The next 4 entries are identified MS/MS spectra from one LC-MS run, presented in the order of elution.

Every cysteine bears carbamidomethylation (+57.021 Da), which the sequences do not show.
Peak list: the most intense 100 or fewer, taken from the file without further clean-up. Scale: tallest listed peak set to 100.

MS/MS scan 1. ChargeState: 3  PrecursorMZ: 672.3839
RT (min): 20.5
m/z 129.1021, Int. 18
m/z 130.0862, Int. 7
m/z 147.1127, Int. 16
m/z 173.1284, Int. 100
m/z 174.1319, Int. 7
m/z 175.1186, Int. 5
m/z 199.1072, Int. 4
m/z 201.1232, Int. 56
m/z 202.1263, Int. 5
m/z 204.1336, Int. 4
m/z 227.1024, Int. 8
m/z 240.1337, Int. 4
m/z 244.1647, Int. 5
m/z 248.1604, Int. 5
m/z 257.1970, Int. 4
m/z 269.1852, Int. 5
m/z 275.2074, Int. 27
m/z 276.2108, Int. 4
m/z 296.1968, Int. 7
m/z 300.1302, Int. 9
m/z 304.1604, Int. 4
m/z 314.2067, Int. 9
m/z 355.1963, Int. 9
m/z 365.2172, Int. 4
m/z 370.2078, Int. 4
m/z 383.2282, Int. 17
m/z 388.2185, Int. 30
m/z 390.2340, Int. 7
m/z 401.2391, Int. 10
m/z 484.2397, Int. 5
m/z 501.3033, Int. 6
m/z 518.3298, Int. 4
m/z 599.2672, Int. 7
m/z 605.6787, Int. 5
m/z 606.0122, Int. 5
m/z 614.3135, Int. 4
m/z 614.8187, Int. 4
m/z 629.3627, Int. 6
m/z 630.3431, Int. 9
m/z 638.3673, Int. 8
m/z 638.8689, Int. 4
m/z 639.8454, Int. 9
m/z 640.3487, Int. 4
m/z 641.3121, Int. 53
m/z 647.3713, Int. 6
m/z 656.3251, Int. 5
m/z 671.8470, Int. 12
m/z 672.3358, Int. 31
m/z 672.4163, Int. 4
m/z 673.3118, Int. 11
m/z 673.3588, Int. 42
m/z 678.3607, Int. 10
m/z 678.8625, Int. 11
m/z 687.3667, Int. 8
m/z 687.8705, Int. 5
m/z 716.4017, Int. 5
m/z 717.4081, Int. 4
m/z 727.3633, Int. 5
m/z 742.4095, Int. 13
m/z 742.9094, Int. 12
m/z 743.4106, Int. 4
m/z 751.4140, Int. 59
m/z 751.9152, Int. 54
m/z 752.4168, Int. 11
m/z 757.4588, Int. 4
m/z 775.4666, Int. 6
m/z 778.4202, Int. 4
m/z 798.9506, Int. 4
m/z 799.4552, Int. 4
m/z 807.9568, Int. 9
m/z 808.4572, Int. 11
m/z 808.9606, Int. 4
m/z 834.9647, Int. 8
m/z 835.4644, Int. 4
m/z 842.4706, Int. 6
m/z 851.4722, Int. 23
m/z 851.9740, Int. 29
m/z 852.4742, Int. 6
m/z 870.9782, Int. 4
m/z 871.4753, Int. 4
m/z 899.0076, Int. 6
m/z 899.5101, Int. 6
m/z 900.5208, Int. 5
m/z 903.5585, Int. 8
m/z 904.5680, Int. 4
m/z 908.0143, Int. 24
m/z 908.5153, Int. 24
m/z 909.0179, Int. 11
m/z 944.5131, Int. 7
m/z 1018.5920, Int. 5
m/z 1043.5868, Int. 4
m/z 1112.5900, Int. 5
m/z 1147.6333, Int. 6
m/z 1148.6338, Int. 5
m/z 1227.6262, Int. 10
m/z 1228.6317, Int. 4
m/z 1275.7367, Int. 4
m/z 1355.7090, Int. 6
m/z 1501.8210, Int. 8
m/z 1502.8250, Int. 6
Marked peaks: y1-H2O = 129.1021; y1-NH3 = 130.0862; y1 = 147.1127; a2 = 173.1284; a2+i = 174.1319; internal PE-CO = 199.1072; b2 = 201.1232; b2+i = 202.1263; internal PE = 227.1024; y2-H2O = 257.1970; y2 = 275.2074; y2+i = 276.2108; b3-H2O = 296.1968; b3 = 314.2067; internal PEK = 355.1963; b4-H2O = 383.2282; y3 = 390.2340; b4 = 401.2391; internal PEKE = 484.2397; y4-NH3 = 501.3033; y4 = 518.3298; internal PEKED = 599.2672; y15^3 = 605.6787; y15^3+i = 606.0122; y5-H2O = 629.3627; y5-NH3 = 630.3431; y10^2 = 638.3673; y10^2+i = 638.8689; y5 = 647.3713; internal PEKEDK = 727.3633; y12-H2O^2 = 742.4095; y12-H2O^2+i = 742.9094; y12-H2O^2+2i = 743.4106; y12^2 = 751.4140; y12^2+i = 751.9152; y12^2+2i = 752.4168; y6-H2O = 757.4588; y6 = 775.4666; y13-H2O^2 = 798.9506; y13-H2O^2+i = 799.4552; y13^2 = 807.9568; y13^2+i = 808.4572; y13^2+2i = 808.9606; y14-H2O^2 = 842.4706; y14^2 = 851.4722; y14^2+i = 851.9740; y14^2+2i = 852.4742; b15^2 = 870.9782; b15^2+i = 871.4753; y15-H2O^2 = 899.0076; y15-H2O^2+i = 899.5101; y7 = 903.5585; y7+i = 904.5680; y15^2 = 908.0143; y15^2+i = 908.5153; y15^2+2i = 909.0179; y8 = 1018.5920; b10 = 1112.5900; y9 = 1147.6333; y9+i = 1148.6338; y10 = 1275.7367; y12 = 1501.8210; y12+i = 1502.8250
Matches:
1) SLLSLPEKEDKKEKDKK - high, 99%
Molecular formula: C88H155N23O30
Calculated mass: 2014.1310 Da
Protein's organism: Homo sapiens
Neutral mass: 2014.130 Da
Order not fixed by the main ion series: S1-L2, P6-E7

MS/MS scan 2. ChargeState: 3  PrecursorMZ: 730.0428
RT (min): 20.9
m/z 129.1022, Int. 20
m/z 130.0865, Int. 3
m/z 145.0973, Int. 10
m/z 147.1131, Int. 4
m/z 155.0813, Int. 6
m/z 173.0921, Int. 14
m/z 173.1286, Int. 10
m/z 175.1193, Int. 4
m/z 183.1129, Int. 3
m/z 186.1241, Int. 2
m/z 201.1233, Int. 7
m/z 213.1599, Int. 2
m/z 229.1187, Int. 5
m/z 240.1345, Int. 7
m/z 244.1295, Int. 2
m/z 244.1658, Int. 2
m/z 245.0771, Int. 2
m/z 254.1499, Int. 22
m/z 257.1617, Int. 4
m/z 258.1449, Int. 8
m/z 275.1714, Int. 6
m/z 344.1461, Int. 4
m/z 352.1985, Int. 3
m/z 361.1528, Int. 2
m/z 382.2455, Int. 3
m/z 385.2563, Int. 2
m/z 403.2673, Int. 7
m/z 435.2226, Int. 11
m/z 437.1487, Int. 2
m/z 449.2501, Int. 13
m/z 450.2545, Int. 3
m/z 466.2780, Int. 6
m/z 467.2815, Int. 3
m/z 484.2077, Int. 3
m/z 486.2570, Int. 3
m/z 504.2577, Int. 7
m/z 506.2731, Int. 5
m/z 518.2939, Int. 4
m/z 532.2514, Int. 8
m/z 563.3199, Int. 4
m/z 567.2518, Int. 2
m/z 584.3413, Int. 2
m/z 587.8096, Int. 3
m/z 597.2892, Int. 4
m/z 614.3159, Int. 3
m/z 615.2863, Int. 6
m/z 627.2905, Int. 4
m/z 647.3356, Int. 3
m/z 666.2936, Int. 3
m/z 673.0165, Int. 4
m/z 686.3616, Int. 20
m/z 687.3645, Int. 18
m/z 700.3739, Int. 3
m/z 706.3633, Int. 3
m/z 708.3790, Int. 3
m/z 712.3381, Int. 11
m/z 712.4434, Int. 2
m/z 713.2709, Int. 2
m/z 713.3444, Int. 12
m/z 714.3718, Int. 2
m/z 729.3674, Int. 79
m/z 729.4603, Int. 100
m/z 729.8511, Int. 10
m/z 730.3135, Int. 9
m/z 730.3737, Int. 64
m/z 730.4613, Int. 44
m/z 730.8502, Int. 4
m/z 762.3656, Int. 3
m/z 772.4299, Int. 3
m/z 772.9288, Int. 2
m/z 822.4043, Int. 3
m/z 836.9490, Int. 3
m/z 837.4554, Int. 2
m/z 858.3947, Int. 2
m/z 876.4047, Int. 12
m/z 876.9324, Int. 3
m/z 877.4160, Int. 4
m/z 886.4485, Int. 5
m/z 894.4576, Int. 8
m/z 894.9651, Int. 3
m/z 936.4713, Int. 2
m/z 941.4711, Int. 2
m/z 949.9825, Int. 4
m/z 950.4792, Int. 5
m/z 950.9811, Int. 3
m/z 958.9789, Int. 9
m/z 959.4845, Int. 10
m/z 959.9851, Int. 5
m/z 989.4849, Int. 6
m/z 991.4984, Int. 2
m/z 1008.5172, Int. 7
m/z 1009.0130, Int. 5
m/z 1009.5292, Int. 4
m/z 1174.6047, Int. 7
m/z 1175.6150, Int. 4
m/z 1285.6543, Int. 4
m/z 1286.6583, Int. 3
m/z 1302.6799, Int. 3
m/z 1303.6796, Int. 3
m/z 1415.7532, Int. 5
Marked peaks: y1-H2O = 129.1022; y1-NH3 = 130.0865; a2 = 145.0973; y1 = 147.1131; b2-H2O = 155.0813; b2 = 173.0921; internal TV-CO = 173.1286; internal TV-H2O = 183.1129; internal GK = 186.1241; internal TV = 201.1233; internal VE = 229.1187; internal DK = 244.1295; a3 = 244.1658; internal ED = 245.0771; b3-H2O = 254.1499; y2-H2O = 257.1617; y2-NH3 = 258.1449; y2 = 275.1714; internal VED = 344.1461; y3-H2O = 385.2563; y3 = 403.2673; b8-NH3^2 = 435.2226; internal DEKL = 486.2570; y4 = 518.2939; y10^2 = 587.8096; y5 = 647.3356; y18^3 = 706.3633; y12^2 = 708.3790; y6 = 762.3656; y13^2 = 772.4299; y13^2+i = 772.9288; y14^2 = 836.9490; y14^2+i = 837.4554; y7-H2O = 858.3947; y7 = 876.4047; y7+i = 877.4160; b8 = 886.4485; y15^2 = 894.4576; y15^2+i = 894.9651; y16-H2O^2 = 949.9825; y16-NH3^2 = 950.4792; y16-NH3^2+i = 950.9811; y16^2 = 958.9789; y16^2+i = 959.4845; y16^2+2i = 959.9851; y8 = 989.4849; y17^2 = 1008.5172; y17^2+i = 1009.0130; y10 = 1174.6047; y10+i = 1175.6150; y11-NH3 = 1285.6543; y11-NH3+i = 1286.6583; y11 = 1302.6799; y11+i = 1303.6796; y12 = 1415.7532
Matches:
1) ATVEDEKLQGKINDEDKQK - high, 99%
Molecular formula: C91H154N26O36
Calculated mass: 2187.1019 Da
Protein's organism: Homo sapiens
Neutral mass: 2187.107 Da
Order not fixed by the main ion series: G10-K11

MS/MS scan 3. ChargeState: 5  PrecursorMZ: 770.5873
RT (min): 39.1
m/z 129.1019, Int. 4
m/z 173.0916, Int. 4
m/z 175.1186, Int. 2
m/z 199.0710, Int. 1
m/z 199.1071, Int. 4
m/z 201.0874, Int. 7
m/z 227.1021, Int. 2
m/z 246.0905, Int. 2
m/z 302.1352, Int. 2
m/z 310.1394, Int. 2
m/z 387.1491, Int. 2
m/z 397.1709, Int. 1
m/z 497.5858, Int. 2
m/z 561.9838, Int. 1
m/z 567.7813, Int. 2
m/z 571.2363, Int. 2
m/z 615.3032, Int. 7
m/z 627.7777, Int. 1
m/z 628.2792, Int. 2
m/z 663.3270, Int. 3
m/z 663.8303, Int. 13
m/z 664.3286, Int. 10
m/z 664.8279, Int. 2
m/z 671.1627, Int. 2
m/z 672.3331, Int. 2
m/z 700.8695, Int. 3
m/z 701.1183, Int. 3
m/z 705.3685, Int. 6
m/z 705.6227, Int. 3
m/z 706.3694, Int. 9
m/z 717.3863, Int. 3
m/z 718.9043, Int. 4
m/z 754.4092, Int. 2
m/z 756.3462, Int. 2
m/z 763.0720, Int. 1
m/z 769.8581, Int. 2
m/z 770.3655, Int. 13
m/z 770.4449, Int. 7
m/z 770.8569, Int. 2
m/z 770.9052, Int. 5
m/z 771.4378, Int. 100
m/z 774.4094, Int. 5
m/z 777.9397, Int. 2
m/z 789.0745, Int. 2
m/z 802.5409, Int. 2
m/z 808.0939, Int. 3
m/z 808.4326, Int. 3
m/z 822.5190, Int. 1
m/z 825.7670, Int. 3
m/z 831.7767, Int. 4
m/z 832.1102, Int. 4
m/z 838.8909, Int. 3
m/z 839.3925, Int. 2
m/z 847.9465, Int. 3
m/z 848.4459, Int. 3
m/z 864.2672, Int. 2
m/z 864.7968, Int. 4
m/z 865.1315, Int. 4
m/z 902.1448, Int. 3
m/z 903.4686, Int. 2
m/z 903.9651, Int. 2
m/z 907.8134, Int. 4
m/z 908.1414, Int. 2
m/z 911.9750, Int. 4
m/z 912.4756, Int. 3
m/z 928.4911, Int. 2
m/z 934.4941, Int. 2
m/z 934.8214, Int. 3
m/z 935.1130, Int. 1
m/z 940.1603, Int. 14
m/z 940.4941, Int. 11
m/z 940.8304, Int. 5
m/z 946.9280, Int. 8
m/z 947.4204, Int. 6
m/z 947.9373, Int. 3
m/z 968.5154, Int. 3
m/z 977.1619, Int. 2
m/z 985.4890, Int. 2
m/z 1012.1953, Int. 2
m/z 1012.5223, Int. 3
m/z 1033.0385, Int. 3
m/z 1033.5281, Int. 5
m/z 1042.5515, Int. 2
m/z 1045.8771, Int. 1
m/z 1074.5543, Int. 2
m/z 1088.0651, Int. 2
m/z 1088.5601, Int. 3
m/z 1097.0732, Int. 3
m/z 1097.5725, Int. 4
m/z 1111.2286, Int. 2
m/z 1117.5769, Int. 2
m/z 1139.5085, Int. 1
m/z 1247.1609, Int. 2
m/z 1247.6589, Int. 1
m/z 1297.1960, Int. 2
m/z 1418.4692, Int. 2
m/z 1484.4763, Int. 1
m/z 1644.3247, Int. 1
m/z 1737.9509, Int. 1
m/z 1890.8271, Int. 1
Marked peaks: y1-H2O = 129.1019; a2 = 173.0916; b2 = 201.0874; b3 = 302.1352; internal QEE = 387.1491; y12^2 = 718.9043; y19^3 = 774.4094; y20^3 = 808.0939; y20^3+i = 808.4326; y21^3 = 831.7767; y21^3+i = 832.1102; y14^2 = 847.9465; y14^2+i = 848.4459; y22^3 = 864.7968; y22^3+i = 865.1315; y15-NH3^2 = 903.4686; y15-NH3^2+i = 903.9651; y23^3 = 907.8134; y23^3+i = 908.1414; y15^2 = 911.9750; y15^2+i = 912.4756; y24^3 = 940.1603; y24^3+i = 940.4941; y24^3+2i = 940.8304; y16^2 = 968.5154; y26^3 = 1012.1953; y26^3+i = 1012.5223; y17^2 = 1033.0385; y18-H2O^2 = 1088.0651; y18-H2O^2+i = 1088.5601; y18^2 = 1097.0732; y18^2+i = 1097.5725; y21^2 = 1247.1609; y21^2+i = 1247.6589
Matches:
1) AETPTESVSEPEVATKQELQEEEEQTKPPRRAPK - fairly high, 90%
Molecular formula: C162H266N46O62
Calculated mass: 3847.9076 Da
Protein's organism: Homo sapiens
Neutral mass: 3847.900 Da
Order not fixed by the main ion series: A1-E2, P4-V8, S9-E10, E23-K34

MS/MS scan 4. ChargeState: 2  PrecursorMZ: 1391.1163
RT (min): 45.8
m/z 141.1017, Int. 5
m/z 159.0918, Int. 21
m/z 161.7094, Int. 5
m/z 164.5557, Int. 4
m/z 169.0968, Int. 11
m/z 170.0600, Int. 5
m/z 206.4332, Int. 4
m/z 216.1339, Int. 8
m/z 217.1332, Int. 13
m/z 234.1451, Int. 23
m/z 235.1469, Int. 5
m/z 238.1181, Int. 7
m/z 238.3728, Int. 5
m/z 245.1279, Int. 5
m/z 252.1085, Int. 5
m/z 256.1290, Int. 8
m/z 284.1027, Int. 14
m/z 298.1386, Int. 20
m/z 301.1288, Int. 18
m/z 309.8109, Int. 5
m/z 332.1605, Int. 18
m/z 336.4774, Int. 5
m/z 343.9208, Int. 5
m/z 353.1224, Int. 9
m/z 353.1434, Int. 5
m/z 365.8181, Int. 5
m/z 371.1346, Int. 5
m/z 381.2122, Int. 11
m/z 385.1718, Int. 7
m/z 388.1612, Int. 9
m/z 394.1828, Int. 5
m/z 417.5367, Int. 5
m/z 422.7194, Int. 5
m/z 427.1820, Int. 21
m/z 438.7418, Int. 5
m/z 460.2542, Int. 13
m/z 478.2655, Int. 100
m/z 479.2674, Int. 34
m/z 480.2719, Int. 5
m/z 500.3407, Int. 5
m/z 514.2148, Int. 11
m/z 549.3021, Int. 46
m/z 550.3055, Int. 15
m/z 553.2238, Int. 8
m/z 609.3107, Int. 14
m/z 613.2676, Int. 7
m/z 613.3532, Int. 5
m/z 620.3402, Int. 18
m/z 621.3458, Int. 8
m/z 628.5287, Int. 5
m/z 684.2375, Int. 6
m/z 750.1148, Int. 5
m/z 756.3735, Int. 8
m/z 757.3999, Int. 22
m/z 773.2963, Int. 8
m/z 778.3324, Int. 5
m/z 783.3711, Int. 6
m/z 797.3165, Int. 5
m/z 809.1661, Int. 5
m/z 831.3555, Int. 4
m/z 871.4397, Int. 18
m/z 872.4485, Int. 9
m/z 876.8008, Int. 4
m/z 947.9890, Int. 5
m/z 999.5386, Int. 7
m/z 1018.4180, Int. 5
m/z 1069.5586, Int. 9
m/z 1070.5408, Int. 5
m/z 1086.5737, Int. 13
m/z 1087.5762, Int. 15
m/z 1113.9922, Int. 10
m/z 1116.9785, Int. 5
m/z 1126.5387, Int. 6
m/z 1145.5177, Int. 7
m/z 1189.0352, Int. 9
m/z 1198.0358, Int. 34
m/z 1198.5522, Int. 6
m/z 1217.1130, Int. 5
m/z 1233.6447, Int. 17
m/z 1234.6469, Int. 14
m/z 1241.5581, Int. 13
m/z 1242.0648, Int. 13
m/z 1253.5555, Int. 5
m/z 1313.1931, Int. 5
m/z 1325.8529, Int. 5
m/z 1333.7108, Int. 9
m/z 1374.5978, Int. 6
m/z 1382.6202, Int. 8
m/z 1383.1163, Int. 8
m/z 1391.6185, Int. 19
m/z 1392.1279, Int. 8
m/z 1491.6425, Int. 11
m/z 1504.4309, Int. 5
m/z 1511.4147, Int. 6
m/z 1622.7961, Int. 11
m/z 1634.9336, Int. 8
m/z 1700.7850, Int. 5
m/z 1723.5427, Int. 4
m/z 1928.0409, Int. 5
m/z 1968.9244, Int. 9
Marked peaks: internal PA-CO = 141.1017; Imm-W = 159.0918; internal PA = 169.0968; y2-H2O = 216.1339; internal PF-CO = 217.1332; y2 = 234.1451; y2+i = 235.1469; internal SPA-H2O = 238.1181; internal PF = 245.1279; internal NH = 252.1085; internal SPA = 256.1290; b2-NH3 = 284.1027; internal PAE = 298.1386; b2 = 301.1288; internal PFS = 332.1605; b3-NH3 = 371.1346; y3 = 381.2122; internal SPAE = 385.1718; b3 = 388.1612; internal NHAA = 394.1828; internal PAEE = 427.1820; y4-H2O = 460.2542; y4 = 478.2655; y4+i = 479.2674; y4+2i = 480.2719; y5 = 549.3021; y5+i = 550.3055; y6 = 620.3402; y6+i = 621.3458; y7 = 757.3999; b7-NH3 = 797.3165; y8 = 871.4397; y8+i = 872.4485; y9 = 999.5386; y10 = 1086.5737; y10+i = 1087.5762; b20^2 = 1116.9785; y22-NH3^2 = 1189.0352; y11 = 1233.6447; y11+i = 1234.6469
Matches:
1) WNSPAEEGSSDCEVFSKNHAAPFSK - high, 99%
Molecular formula: C120H173N33O42S
Calculated mass: 2780.2137 Da
Protein's organism: Homo sapiens
Neutral mass: 2780.218 Da
Order not fixed by the main ion series: W1-N2, P4-V14, S24-K25

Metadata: Organism: Homo sapiens. Experimental condition: clinical group: histologically normal; time: fetal; material: ovary; extract: basic reversed-phase peptide fractionation; method: basic reversed-phase fractionation, LTQ Orbitrap Elite; fraction: 08. Cleavage enzyme: trypsin. The fragments were produced by HCD.